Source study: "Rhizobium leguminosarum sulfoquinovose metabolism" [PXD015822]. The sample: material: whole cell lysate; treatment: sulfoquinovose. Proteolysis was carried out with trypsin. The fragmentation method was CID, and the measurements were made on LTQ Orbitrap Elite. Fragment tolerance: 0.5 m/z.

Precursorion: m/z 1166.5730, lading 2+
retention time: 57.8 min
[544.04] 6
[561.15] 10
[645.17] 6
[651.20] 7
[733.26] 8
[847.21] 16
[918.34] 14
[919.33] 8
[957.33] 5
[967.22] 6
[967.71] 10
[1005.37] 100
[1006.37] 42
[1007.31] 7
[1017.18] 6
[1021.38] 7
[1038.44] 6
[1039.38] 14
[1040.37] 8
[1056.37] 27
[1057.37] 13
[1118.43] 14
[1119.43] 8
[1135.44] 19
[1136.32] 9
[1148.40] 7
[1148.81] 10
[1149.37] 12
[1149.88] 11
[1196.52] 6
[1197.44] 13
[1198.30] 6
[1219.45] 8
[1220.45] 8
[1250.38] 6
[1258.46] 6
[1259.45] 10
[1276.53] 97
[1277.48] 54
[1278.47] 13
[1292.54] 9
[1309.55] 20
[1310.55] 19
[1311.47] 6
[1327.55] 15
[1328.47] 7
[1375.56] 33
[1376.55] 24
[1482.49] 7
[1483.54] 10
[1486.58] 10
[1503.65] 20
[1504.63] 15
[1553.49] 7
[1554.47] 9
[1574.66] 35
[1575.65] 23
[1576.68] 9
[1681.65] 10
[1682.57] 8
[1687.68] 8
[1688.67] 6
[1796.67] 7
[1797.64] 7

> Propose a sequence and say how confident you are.
ISNNSEIAQVGTISANGDSEIGR, 0.99

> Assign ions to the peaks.
561.15 y5 | 733.26 y7 | 847.21 y8 | 918.34 y9 | 1005.37 y10 | 1118.43 y11 | 1219.45 y12 | 1276.53 y13 | 1375.56 y14 | 1503.65 y15 | 1574.66 y16 | 1687.68 y17 | 645.17 b6 | 957.33 b9 | 1056.37 b10 | 1327.55 b13 | 1258.46 y13-H2O | 1259.45 y13-NH3 | 1486.58 y15-NH3 | 1038.44 b10-H2O | 1039.38 b10-NH3 | 1196.52 b12-H2O | 1197.44 b12-NH3 | 1309.55 b13-H2O | 919.33 y9 iso1 | 1006.37 y10 iso1 | 1040.37 b10-NH3 iso1 | 1057.37 b10 iso1 | 1119.43 y11 iso1 | 1198.30 b12-NH3 iso1 | 1220.45 y12 iso1 | 1277.48 y13 iso1 | 1328.47 b13 iso1 | 1376.55 y14 iso1 | 1504.63 y15 iso1 | 1575.65 y16 iso1 | 1688.67 y17 iso1

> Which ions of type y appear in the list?
y5, y7, y8, y9, y10, y11, y12, y13, y14, y15, y16 and y17.